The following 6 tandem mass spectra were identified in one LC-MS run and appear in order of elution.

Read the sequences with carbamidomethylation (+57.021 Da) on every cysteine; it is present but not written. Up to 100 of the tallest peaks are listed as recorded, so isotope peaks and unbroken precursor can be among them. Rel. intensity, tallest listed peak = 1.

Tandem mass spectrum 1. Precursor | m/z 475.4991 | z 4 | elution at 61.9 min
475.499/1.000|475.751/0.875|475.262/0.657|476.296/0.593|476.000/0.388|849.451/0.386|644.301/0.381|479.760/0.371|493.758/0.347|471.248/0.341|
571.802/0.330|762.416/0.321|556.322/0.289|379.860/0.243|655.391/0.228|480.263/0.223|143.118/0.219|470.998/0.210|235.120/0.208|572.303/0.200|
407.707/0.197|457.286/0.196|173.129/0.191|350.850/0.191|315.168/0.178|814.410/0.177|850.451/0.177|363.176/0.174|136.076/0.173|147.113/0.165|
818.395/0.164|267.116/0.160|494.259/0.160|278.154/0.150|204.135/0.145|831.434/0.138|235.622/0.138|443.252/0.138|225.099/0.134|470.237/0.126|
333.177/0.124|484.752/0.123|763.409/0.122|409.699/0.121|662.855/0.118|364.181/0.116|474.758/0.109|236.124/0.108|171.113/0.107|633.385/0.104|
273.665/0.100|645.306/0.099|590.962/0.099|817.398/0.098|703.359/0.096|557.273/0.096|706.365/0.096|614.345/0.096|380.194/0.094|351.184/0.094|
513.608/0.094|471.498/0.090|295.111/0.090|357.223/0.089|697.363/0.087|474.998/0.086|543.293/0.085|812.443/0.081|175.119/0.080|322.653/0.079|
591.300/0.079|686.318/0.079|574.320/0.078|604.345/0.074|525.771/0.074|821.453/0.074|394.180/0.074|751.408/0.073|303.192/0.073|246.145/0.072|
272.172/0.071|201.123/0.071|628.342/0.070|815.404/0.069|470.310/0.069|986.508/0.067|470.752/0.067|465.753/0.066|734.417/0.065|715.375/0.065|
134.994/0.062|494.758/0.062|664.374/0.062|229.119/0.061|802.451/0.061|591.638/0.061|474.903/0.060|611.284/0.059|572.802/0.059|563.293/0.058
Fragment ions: 147.11 y1, 204.14 y2, 333.18 y3, 470.24 y4, 557.27 y5, 644.30 y6, 322.65 y6(2+), 814.41 y8, 407.71 y8(2+), 525.77 y10(2+), 350.85 y10(3+), 379.86 y11(3+), 201.12 b2, 357.22 b3, 470.31 b4, 762.42 b6, 849.45 b7, 986.51 b8, 493.76 b8(2+), 543.29 b9(2+), 571.80 b10(2+), 628.34 b11(2+), 715.38 b13(2+), 315.17 y3-18, 831.43 b7-18, 484.75 b8-18(2+), 563.29 b10-17(2+), 662.86 b12-18(2+), 706.37 b13-18(2+), 173.13 a2, 734.42 a6, 821.45 a7, 471.00 prec-18(4+), 475.50 prec(4+), 143.12 internal GI-28, 171.11 internal GI, 225.10 internal SH, 136.08 Y immonium, 351.18 y10(3+) 13C, 380.19 y11(3+) 13C, 471.25 prec-18(4+) 13C, 471.50 prec-18(4+) 13C2, 475.75 prec(4+) 13C, 476.00 prec(4+) 13C2, 494.26 b8(2+) 13C, 494.76 b8(2+) 13C2, 572.30 b10(2+) 13C, 572.80 b10(2+) 13C2, 645.31 y6 13C, 850.45 b7 13C
Possible peptides:
#1 SLRIYESHVGISSHEGK: 0.99
Matched intensity: 59%
Bond coverage: 14 of 16
Observed mass: 1897.967 Da

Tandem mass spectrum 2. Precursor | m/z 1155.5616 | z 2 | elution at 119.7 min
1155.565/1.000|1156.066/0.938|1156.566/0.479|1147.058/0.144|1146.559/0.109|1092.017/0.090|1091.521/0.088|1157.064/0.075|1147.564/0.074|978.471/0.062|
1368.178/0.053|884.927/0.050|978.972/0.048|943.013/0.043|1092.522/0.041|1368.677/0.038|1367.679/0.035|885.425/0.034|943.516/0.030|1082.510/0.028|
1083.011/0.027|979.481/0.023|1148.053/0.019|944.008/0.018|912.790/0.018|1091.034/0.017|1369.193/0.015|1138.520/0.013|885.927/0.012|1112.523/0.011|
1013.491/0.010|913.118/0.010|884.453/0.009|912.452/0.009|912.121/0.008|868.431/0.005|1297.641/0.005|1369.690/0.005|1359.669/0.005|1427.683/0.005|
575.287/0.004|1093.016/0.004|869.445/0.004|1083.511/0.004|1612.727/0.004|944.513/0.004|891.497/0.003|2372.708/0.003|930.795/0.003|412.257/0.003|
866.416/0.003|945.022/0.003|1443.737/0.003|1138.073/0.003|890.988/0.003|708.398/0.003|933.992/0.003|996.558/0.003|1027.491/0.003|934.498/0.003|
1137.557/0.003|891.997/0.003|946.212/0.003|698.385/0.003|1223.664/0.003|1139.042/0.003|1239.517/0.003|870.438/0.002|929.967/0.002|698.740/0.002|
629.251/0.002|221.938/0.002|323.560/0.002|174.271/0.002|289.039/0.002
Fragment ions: 575.29 y5, 866.42 y8, 1297.64 y12, 1612.73 y15, 884.93 y16(2+), 1091.03 y20(2+), 698.39 b6, 884.45 b8, 1013.49 b9, 868.43 b16(2+), 1082.51 b20(2+), 1427.68 b13-17, 1146.56 prec-18(2+), 1155.57 prec(2+), 885.43 y16(2+) 13C, 885.93 y16(2+) 13C2, 1083.01 b20(2+) 13C, 1083.51 b20(2+) 13C2, 1147.06 prec-18(2+) 13C, 1147.56 prec-18(2+) 13C2, 1156.07 prec(2+) 13C, 1156.57 prec(2+) 13C2, 1157.06 prec(2+) 13C3
Possible peptides:
#1 EALIDRGEEFAGRGSFPMAEK: 0.90
Matched intensity: 80%
Bond coverage: 8 of 20
Protein: Cytochrome P450 2C29 (Cyp2c29, Q64458)
Residues: 85-105
Organism: Mus musculus
Observed mass: 2309.109 Da

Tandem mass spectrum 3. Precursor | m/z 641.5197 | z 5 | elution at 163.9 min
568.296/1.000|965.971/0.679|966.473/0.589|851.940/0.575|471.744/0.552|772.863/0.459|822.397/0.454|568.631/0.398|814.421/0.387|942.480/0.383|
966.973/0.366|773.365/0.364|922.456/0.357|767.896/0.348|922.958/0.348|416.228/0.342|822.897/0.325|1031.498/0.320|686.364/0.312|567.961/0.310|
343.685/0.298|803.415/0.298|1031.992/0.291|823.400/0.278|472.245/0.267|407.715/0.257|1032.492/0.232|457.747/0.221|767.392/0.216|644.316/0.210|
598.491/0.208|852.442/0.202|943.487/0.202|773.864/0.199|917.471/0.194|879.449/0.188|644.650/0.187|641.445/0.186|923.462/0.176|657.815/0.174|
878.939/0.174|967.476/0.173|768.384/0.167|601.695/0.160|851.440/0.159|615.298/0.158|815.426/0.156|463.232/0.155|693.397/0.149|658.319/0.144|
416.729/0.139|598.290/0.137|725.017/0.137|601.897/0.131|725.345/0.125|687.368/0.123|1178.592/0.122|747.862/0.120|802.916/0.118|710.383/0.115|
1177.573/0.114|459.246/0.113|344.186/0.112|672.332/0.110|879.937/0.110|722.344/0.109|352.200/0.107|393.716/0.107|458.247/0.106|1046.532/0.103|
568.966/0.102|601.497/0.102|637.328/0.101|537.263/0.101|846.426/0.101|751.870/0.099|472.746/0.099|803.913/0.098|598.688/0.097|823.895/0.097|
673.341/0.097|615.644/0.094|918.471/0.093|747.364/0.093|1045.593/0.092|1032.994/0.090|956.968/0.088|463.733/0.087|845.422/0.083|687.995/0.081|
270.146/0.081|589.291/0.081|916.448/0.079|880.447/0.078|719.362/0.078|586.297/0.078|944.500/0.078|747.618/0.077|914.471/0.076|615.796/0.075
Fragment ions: 693.40 y6, 917.47 y8, 459.25 y8(2+), 1046.53 y9, 1177.57 y10, 589.29 y10(2+), 657.82 y11(2+), 722.34 y12(2+), 772.86 y13(2+), 822.40 y14(2+), 878.94 y15(2+), 586.30 y15(3+), 922.46 y16(2+), 615.30 y16(3+), 965.97 y17(2+), 644.32 y17(3+), 1031.50 y18(2+), 688.00 y18(3+), 601.50 y26(5+), 637.33 b11(2+), 956.97 y17-18(2+), 672.33 b12-17(2+), 686.36 internal PLRGFD, 601.70 y26(5+) 13C, 601.90 y26(5+) 13C2, 644.65 y17(3+) 13C, 658.32 y11(2+) 13C, 687.37 internal PLRGFD 13C, 773.37 y13(2+) 13C, 773.86 y13(2+) 13C2, 822.90 y14(2+) 13C, 823.40 y14(2+) 13C2, 823.90 y14(2+) 13C3, 918.47 y8 13C, 922.96 y16(2+) 13C, 923.46 y16(2+) 13C2, 966.47 y17(2+) 13C, 966.97 y17(2+) 13C2, 967.48 y17(2+) 13C3, 1031.99 y18(2+) 13C, 1032.49 y18(2+) 13C2, 1032.99 y18(2+) 13C3
Possible peptides:
#1 SIPLRGFDQQMSSLVTEHMESHGTQFLK: 0.90
Matched intensity: 45%
Bond coverage: 13 of 27
Protein: Thioredoxin reductase 2, mitochondrial (Txnrd2, Q9JLT4)
Residues: 250-277
Organism: Mus musculus
Observed mass: 3202.562 Da

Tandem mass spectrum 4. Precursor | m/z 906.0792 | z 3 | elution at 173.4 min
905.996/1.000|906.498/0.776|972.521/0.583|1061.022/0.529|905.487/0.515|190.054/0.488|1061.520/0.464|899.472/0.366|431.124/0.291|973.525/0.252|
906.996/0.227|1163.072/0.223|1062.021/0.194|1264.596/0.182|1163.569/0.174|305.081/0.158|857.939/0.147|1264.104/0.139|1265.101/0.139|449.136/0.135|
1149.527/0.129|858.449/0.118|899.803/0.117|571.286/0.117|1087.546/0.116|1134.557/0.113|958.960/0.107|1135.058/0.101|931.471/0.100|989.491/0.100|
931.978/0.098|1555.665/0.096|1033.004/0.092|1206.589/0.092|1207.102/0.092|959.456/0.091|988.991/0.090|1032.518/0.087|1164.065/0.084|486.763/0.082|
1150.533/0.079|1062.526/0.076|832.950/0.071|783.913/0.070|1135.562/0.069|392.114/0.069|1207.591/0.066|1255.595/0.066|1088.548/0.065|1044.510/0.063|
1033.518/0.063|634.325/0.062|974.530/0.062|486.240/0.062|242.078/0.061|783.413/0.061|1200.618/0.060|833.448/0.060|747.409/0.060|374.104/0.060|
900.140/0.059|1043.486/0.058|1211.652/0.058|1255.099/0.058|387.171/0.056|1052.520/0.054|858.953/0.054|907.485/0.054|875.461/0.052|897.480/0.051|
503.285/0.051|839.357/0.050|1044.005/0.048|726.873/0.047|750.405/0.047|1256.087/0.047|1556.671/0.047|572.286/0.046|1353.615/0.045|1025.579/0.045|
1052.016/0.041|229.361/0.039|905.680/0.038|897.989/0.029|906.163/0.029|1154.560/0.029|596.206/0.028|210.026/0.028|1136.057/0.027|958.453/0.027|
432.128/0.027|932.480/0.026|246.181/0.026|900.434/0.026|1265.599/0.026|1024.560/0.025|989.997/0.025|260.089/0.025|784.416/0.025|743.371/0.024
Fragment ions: 246.18 y2, 503.29 y4, 634.33 y5, 747.41 y6, 875.46 y8, 972.52 y9, 486.76 y9(2+), 1087.55 y10, 1200.62 y11, 750.41 y15(2+), 857.94 y18(2+), 931.47 y19(2+), 988.99 y20(2+), 1032.52 y21(2+), 1061.02 y22(2+), 1134.56 y23(2+), 1163.07 y24(2+), 1206.59 y25(2+), 1264.10 y26(2+), 190.05 b1, 305.08 b2, 392.11 b3, 449.14 b4, 596.21 b5, 1052.02 y22-18(2+), 1154.56 y24-17(2+), 1255.10 y26-18(2+), 374.10 b3-18, 431.12 b4-18, 242.08 internal DSG-18, 260.09 internal DSG, 432.13 b4-18 13C, 931.98 y19(2+) 13C, 932.48 y19(2+) 13C2, 973.53 y9 13C, 974.53 y9 13C2, 989.49 y20(2+) 13C, 990.00 y20(2+) 13C2, 1052.52 y22-18(2+) 13C, 1061.52 y22(2+) 13C, 1062.02 y22(2+) 13C2, 1062.53 y22(2+) 13C3, 1088.55 y10 13C, 1135.06 y23(2+) 13C, 1135.56 y23(2+) 13C2, 1136.06 y23(2+) 13C3, 1163.57 y24(2+) 13C, 1164.07 y24(2+) 13C2, 1255.60 y26-18(2+) 13C, 1256.09 y26-18(2+) 13C2, 1264.60 y26(2+) 13C, 1265.10 y26(2+) 13C2, 1265.60 y26(2+) 13C3
Possible peptides:
#1 (ac)-M(ox)DSGFGSDFGGTGGGKLDPGAIMEQVK: 0.99
Matched intensity: 54%
Bond coverage: 18 of 26
Protein: Mitochondrial import inner membrane translocase subunit Tim13 (Timm13, P62075)
Residues: 1-27
Organism: Mus musculus
Observed mass: 2715.216 Da

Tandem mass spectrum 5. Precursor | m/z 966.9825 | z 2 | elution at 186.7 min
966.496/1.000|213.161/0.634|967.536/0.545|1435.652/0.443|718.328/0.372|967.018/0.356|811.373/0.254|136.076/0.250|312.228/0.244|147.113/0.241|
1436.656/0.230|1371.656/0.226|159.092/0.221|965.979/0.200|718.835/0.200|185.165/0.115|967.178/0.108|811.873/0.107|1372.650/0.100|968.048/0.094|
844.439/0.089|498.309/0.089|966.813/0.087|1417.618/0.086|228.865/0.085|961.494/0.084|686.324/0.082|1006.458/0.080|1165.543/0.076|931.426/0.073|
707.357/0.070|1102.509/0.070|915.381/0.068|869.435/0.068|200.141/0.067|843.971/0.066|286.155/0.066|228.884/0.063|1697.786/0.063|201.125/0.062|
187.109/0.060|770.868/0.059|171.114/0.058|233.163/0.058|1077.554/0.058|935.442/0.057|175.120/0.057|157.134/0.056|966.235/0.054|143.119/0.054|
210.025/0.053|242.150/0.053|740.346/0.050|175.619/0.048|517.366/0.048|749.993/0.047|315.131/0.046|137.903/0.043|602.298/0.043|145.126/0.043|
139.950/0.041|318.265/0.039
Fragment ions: 147.11 y1, 707.36 y5, 1435.65 y11, 718.33 y11(2+), 811.37 y12(2+), 213.16 b2, 312.23 b3, 498.31 b4, 1371.66 y11-64, 185.17 a2, 286.16 internal VW, 159.09 W immonium, 718.84 y11(2+) 13C, 811.87 y12(2+) 13C, 1372.65 y11-64 13C, 1436.66 y11 13C
Possible peptides:
#1 VLVWPMEFSHWM(ox)NIK: 0.85
Matched intensity: 42%
Bond coverage: 5 of 14
Observed mass: 1931.950 Da

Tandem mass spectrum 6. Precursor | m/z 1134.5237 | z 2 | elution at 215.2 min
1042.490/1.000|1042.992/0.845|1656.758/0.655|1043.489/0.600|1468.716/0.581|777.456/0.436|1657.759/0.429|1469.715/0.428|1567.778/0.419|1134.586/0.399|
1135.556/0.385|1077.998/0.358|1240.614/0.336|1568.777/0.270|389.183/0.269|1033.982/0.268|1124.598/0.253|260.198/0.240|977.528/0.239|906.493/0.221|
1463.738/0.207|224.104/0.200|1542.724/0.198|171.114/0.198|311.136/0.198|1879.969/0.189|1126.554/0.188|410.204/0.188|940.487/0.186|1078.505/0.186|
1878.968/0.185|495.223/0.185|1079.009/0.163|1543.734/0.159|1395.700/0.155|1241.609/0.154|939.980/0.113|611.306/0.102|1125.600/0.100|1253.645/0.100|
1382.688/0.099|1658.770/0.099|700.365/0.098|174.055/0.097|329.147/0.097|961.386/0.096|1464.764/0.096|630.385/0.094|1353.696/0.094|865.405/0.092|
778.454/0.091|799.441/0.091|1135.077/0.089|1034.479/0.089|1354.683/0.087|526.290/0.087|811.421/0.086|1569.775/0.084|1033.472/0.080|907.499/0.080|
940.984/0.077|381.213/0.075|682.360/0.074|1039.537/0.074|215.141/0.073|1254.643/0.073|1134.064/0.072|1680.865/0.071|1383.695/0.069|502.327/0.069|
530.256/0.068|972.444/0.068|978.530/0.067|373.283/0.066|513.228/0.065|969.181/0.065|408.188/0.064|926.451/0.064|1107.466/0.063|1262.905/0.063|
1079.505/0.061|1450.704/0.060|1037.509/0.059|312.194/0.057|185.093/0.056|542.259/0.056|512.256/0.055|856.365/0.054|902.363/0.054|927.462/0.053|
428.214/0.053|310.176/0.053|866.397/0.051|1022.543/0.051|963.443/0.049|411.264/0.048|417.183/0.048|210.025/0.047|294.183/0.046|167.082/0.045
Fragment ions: 260.20 y2, 373.28 y3, 502.33 y4, 630.39 y5, 777.46 y6, 906.49 y7, 977.53 y8, 1124.60 y9, 1253.65 y10, 1382.69 y11, 1542.72 y12, 1656.76 y13, 1042.49 y18(2+), 1078.00 y19(2+), 185.09 b2, 513.23 b6, 1033.47 y18-18(2+), 1033.98 y18-17(2+), 167.08 b2-18, 408.19 b5-18, 495.22 b6-18, 329.15 internal PSGS, 428.21 internal PSGSV, 542.26 internal PSGSVN, 778.45 y6 13C, 907.50 y7 13C, 978.53 y8 13C, 1034.48 y18-17(2+) 13C, 1042.99 y18(2+) 13C, 1043.49 y18(2+) 13C2, 1078.51 y19(2+) 13C, 1079.01 y19(2+) 13C2, 1079.51 y19(2+) 13C3, 1125.60 y9 13C, 1254.64 y10 13C, 1383.70 y11 13C, 1543.73 y12 13C, 1657.76 y13 13C, 1658.77 y13 13C2
Possible peptides:
#1 (ac)-AAPSGSVNCEEFAEFQELLK: 0.90
Matched intensity: 50%
Bond coverage: 15 of 19
Protein: Protein MIX23 (Mix23, Q8R3Q6)
Residues: 2-21
Organism: Mus musculus
Observed mass: 2267.033 Da

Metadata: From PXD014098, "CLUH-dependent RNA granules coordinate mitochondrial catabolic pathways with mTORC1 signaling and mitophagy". Sample from Mus musculus. The study asks how the mRNA-binding protein CLUH organises mitochondrial metabolism in liver cells in response to nutrients. Label-free proteomics compared primary hepatocytes from liver-specific Cluh knockout mice and wild-type littermates, under basal glucose-rich medium and after 2 h of HBSS starvation. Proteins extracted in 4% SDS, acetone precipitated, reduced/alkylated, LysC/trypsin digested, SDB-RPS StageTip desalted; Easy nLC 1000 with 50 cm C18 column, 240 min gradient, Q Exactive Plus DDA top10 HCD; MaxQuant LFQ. Conditions of this sample: material: primary hepatocytes; genotype: liver-specific Cluh knockout. Digest: trypsin. The peptide ions were fragmented by HCD.